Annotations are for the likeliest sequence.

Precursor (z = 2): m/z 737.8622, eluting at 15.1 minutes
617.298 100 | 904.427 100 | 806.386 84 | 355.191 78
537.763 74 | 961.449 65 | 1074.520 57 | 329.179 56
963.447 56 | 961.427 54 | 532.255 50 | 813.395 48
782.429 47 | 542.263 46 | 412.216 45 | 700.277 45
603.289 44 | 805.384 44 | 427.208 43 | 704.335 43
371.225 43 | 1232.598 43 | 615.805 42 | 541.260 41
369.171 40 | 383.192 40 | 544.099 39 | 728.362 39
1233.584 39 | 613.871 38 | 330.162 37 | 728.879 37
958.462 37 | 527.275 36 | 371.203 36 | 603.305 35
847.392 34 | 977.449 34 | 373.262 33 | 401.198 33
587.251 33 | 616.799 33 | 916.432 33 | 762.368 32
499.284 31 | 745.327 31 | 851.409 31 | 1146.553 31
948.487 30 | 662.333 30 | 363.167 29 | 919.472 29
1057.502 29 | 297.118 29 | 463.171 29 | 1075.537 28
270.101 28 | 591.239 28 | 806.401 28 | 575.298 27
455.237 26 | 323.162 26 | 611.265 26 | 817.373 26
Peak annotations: y(3) (371.203); y(5) (662.333); y(7) (847.392); y(8) (904.427); y(9) (961.449); y(10) (1074.520); y(10)^2 (537.763); y(12) (1232.598); y(12)^2 (616.799); b(3) (330.162); b(4) (401.198); b(9) (813.395); y(10)-17 (1057.502); b(4)-18 (383.192); b(10)-18 (958.462); internal-SAIG (329.179)
Rank 1: IESAIGGNAYQHSK
Conf.: secure
Mods: none | Monoisotopic mass: 1473.7212 Da | Explained intensity: 29% | Bond coverage: 8 of 13 | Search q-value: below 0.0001 | Precursor neutral mass: 1473.710 Da | Stretches of unproven order: I1-E2, N8-A9, Y10-Q11, H12-K14

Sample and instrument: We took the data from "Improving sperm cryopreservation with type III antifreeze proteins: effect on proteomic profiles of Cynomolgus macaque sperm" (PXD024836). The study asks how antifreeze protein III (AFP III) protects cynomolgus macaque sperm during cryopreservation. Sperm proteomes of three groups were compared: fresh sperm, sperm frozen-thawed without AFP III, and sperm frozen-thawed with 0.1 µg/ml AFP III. Sample details: organism: Macaca fascicularis; material: sperm. Digest: trypsin. The experiment used timsTOF Pro as its mass spectrometer.